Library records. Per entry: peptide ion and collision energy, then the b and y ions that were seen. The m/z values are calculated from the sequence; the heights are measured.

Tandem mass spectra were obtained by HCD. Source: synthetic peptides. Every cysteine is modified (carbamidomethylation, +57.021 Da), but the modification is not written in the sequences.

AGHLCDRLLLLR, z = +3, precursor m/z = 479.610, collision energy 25
129.066,"3.3" (b2);
175.119,"5.0" (y1);
266.125,"25.0" (b3);
379.209,"5.0" (b4);
392.282,"13.3" (y6^2+);
401.287,"3.3" (y3);
405.687,"5.0" (b7^2+);
449.795,"5.0" (y7^2+);
462.229,"3.3" (b8^2+);
514.371,"3.3" (y4);
518.771,"5.0" (b9^2+);
529.811,"45.0" (y8^2+);
575.313,"5.0" (b10^2+);
586.353,"100.0" (y9^2+);
627.455,"3.3" (y5);
631.856,"1.7" (b11^2+);
654.266,"3.3" (b6);
654.882,"18.3" (y10^2+);
683.393,"8.3" (y11^2+)

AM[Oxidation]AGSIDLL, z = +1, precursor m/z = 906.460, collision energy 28
219.080,"63.0" (b2);
290.117,"41.0" (b3);
347.138,"40.0" (b4);
434.170,"57.0" (b5);
547.254,"59.0" (b6);
662.281,"100.0" (b7);
688.388,"26.0" (y7);
775.365,"63.0" (b8)

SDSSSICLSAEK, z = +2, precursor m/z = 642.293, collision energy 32
147.113,"18.0" (y1);
203.066,"79.0" (b2);
276.155,"11.0" (y2);
290.098,"21.0" (b3);
347.193,"23.0" (y3);
354.173,"2.0" (y6^2+);
377.130,"2.0" (b4);
434.225,"50.0" (y4);
547.309,"28.0" (y5);
707.339,"100.0" (y6);
820.423,"45.0" (y7);
907.455,"65.0" (y8);
994.487,"38.0" (y9);
1081.519,"41.0" (y10)

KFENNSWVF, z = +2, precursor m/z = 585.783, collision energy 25
166.086,"68.0" (y1);
265.155,"28.0" (y2);
360.669,"3.0" (b6^2+);
405.213,"2.0" (b3);
453.709,"23.0" (b7^2+);
503.243,"3.0" (b8^2+);
519.256,"1.0" (b4);
633.299,"4.0" (b5);
720.331,"32.0" (b6);
906.410,"100.0" (b7);
1005.479,"72.0" (b8)

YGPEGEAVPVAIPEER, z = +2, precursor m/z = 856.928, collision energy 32
175.119,"4.0" (y1);
304.162,"6.0" (y2);
318.145,"1.0" (b3);
447.187,"3.0" (b4);
530.257,"24.0" (y4);
633.251,"3.0" (b6);
643.341,"4.0" (y5);
704.289,"6.0" (b7);
714.378,"4.0" (y6);
803.357,"6.0" (b8);
813.446,"2.0" (y7);
910.499,"100.0" (y8);
1009.568,"13.0" (y9);
1080.605,"13.0" (y10);
1209.647,"4.0" (y11);
1266.669,"10.0" (y12);
1395.711,"2.0" (y13)

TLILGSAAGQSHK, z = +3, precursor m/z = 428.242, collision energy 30
147.113,"5.3" (y1);
215.139,"60.0" (b2);
278.646,"3.2" (y5^2+);
284.172,"9.5" (y2);
314.164,"7.4" (y6^2+);
328.223,"8.4" (b3);
349.683,"9.5" (y7^2+);
371.204,"13.7" (y3);
393.199,"14.7" (y8^2+);
421.709,"33.7" (y9^2+);
478.251,"34.7" (y10^2+);
499.262,"3.2" (y4);
534.793,"11.6" (y11^2+);
556.284,"44.2" (y5);
627.321,"44.2" (y6);
698.358,"22.1" (y7);
785.390,"16.8" (y8);
842.411,"100.0" (y9);
955.496,"18.9" (y10)

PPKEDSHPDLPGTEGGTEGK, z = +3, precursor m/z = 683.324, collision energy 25
147.113,"2.0" (y1);
195.113,"2.0" (b2);
204.134,"11.0" (y2);
333.177,"2.0" (y3);
389.682,"1.0" (y8^2+);
396.188,"13.0" (b7^2+);
444.714,"2.0" (b8^2+);
466.720,"30.0" (y10^2+);
502.228,"44.0" (b9^2+);
523.262,"7.0" (y11^2+);
548.267,"6.0" (y6);
558.770,"100.0" (b10^2+);
567.277,"21.0" (b5);
607.296,"6.0" (b11^2+);
629.302,"65.0" (y13^2+);
635.807,"3.0" (b12^2+);
654.309,"2.0" (b6);
677.310,"41.0" (y7);
686.331,"2.0" (b13^2+);
741.347,"25.0" (y15^2+);
750.852,"6.0" (b14^2+);
778.358,"3.0" (y8);
779.363,"2.0" (b15^2+);
791.368,"44.0" (b7);
798.860,"1.0" (y16^2+);
807.873,"2.0" (b16^2+);
835.379,"9.0" (y9);
858.397,"2.0" (b17^2+);
863.382,"4.0" (y17^2+);
922.919,"11.0" (b18^2+);
927.429,"4.0" (y18^2+);
932.432,"78.0" (y10);
951.429,"3.0" (b19^2+);
975.956,"14.0" (y19^2+);
1003.448,"2.0" (b9);
1045.516,"11.0" (y11);
1116.532,"12.0" (b10);
1160.543,"2.0" (y12);
1257.596,"7.0" (y13)

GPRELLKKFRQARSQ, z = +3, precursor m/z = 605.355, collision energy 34
147.076,"100.0" (y1);
155.081,"66.7" (b2);
589.305,"33.3" (y5);
613.380,"33.3" (b10^2+);
631.378,"33.3" (y10^2+);
666.393,"33.3" (b6);
687.920,"66.7" (y11^2+);
752.441,"100.0" (y12^2+);
794.488,"66.7" (b7)